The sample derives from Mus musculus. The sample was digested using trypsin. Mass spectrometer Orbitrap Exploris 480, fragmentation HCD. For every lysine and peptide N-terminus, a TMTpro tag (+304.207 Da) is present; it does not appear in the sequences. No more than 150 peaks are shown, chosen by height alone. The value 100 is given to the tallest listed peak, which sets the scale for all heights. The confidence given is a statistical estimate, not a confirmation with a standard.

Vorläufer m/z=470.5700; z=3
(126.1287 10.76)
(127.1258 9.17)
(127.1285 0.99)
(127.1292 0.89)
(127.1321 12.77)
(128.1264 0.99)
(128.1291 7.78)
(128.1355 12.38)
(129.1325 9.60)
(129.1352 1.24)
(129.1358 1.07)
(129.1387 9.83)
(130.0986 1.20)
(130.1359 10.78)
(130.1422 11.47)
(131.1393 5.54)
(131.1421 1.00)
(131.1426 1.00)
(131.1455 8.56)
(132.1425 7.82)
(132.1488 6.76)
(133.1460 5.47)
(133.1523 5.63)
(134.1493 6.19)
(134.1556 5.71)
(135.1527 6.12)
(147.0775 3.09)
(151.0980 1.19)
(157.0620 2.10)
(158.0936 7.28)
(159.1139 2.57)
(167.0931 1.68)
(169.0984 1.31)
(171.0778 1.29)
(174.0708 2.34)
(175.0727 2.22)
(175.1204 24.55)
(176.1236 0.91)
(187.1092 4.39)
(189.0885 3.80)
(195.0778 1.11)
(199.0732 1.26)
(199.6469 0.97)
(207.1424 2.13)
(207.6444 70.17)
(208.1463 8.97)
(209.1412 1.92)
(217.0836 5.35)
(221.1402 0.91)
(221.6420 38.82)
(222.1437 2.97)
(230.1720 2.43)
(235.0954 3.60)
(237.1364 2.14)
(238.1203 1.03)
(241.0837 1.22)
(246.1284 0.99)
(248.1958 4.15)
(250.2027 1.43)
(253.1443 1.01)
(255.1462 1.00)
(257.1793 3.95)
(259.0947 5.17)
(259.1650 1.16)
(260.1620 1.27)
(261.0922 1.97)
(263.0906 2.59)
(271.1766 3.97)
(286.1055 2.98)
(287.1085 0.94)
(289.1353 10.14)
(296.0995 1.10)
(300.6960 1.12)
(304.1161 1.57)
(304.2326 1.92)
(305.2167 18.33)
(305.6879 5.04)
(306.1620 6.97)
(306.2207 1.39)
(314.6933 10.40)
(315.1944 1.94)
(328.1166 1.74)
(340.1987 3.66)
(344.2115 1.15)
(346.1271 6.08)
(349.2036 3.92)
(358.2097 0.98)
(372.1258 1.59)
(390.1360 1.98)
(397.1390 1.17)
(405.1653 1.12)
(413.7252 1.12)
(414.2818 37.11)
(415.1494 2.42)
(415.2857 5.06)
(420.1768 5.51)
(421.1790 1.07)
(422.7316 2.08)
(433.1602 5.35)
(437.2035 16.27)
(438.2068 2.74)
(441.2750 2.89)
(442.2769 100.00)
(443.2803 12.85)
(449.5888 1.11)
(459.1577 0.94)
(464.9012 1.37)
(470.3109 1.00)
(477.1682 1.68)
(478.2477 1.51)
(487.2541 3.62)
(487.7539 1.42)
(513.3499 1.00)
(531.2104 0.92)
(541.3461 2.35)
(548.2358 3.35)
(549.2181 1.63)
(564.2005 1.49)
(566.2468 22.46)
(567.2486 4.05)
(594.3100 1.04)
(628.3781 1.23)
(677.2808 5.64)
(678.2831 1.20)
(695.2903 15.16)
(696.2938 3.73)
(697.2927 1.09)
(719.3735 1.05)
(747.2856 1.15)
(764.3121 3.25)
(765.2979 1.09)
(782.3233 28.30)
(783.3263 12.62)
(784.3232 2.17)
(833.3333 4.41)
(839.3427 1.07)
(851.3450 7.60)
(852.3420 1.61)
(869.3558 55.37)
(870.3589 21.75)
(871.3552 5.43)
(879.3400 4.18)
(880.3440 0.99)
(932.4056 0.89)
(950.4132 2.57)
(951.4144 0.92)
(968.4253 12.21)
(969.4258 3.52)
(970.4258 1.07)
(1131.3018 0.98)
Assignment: HVSSEEMMR, 99%
Elemental formula: C51[13C]7H97N15[15N]2O19S2 | Theoretical neutral mass: 1408.6764 Da | Precursor error: +8.4 ppm | Bond coverage: 8 of 8 | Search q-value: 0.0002 | Measured neutral mass: 1408.688 Da | Order not fixed by the main ion series: none
Peak identities: 126.1287 reporter ion | 127.1258 reporter ion | 127.1285 reporter ion | 127.1292 reporter ion | 127.1321 reporter ion | 128.1264 reporter ion | 128.1291 reporter ion | 128.1355 reporter ion | 129.1325 reporter ion | 129.1352 reporter ion | 129.1358 reporter ion | 129.1387 reporter ion | 130.1359 reporter ion | 130.1422 reporter ion | 131.1393 reporter ion | 131.1421 reporter ion | 131.1426 reporter ion | 131.1455 reporter ion | 132.1425 reporter ion | 132.1488 reporter ion | 133.1460 reporter ion | 133.1523 reporter ion | 134.1493 reporter ion | 134.1556 reporter ion | 135.1527 reporter ion | 147.0775 internal-SS-CO | 157.0620 internal-SS-H2O | 158.0936 y1-NH3 | 159.1139 internal-VS-CO | 169.0984 internal-VS-H2O | 175.0727 internal-SS | 175.1204 y1 | 176.1236 y1 iso1 | 187.1092 internal-VS | 189.0885 internal-SE-CO | 199.0732 internal-SE-H2O | 217.0836 internal-SE | 221.6420 b1^2 | 222.1437 b1^2 iso1 | 235.0954 internal-MM-CO | 241.0837 internal-EE-H2O | 259.0947 internal-EE | 261.0922 internal-EM | 263.0906 internal-MM | 271.1766 b2^2 | 286.1055 internal-SSE-H2O | 287.1085 internal-SSE-H2O iso1 | 289.1353 y2-NH3 | 304.1161 internal-SSE | 305.2167 cleaved tag | 305.6879 b3-H2O^2 | 306.1620 y2 | 306.2207 cleaved tag iso1 | 314.6933 b3^2 | 315.1944 b3^2 iso1 | 328.1166 internal-SEE-H2O | 346.1271 internal-SEE | 349.2036 b4-H2O^2 | 358.2097 b4^2 | 372.1258 internal-EEM-H2O | 390.1360 internal-EEM | 413.7252 b5-H2O^2 | 414.2818 a1 | 415.2857 a1 iso1 | 420.1768 y3-NH3 | 421.1790 y3-NH3 iso1 | 422.7316 b5^2 | 433.1602 internal-SSEE | 437.2035 y3 | 438.2068 y3 iso1 | 442.2769 b1 | 443.2803 b1 iso1 | 477.1682 internal-SEEM | 478.2477 b6-H2O^2 | 487.2541 b6^2 | 487.7539 b6^2 iso1 | 513.3499 a2 | 541.3461 b2 | 548.2358 y4-H2O | 549.2181 y4-NH3 | 566.2468 y4 | 567.2486 y4 iso1 | 628.3781 b3 | 677.2808 y5-H2O | 678.2831 y5-H2O iso1 | 695.2903 y5 | 696.2938 y5 iso1 | 697.2927 y5 iso2 | 764.3121 y6-H2O | 765.2979 y6-NH3 | 782.3233 y6 | 783.3263 y6 iso1 | 784.3232 y6 iso2 | 851.3450 y7-H2O | 852.3420 y7-H2O iso1 | 869.3558 y7 | 870.3589 y7 iso1 | 871.3552 y7 iso2 | 950.4132 y8-H2O | 951.4144 y8-H2O iso1 | 968.4253 y8 | 969.4258 y8 iso1 | 970.4258 y8 iso2